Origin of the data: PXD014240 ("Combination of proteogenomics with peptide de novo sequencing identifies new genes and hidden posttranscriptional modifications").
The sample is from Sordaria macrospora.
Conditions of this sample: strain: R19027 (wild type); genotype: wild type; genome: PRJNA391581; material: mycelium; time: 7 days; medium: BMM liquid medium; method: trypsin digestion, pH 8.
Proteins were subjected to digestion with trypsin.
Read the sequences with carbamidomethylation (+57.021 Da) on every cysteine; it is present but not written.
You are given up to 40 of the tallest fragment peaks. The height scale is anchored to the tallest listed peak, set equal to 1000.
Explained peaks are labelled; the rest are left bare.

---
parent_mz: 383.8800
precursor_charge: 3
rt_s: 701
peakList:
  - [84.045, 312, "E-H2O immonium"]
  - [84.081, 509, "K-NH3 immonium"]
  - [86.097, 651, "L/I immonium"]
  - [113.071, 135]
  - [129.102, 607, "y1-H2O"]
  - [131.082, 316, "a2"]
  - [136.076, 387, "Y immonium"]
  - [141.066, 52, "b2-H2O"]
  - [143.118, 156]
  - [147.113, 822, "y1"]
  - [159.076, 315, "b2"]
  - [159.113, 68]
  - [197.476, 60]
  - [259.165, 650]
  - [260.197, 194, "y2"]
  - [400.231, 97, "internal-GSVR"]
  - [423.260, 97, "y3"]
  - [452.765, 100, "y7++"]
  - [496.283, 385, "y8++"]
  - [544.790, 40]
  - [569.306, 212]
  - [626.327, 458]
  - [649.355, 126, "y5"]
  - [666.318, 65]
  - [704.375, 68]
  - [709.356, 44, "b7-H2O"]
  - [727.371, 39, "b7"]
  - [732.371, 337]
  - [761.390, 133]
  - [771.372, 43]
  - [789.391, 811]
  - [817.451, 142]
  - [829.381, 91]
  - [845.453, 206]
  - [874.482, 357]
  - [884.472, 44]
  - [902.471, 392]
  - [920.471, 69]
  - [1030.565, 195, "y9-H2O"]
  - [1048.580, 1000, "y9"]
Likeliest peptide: TGSVRPEYLK
Probability: 99%
Formula: C51H84N14O16 | Mass error: -0.7 ppm | Intensity explained: 58% | Bonds covered: 7 of 9 | Source protein: Guanine nucleotide-exchange factor SEC12 (SMACR_06448, A0A8S8ZIM4) | Measured neutral mass: 1148.618 Da | Order not fixed by the main ion series: V4-R5, P6-E7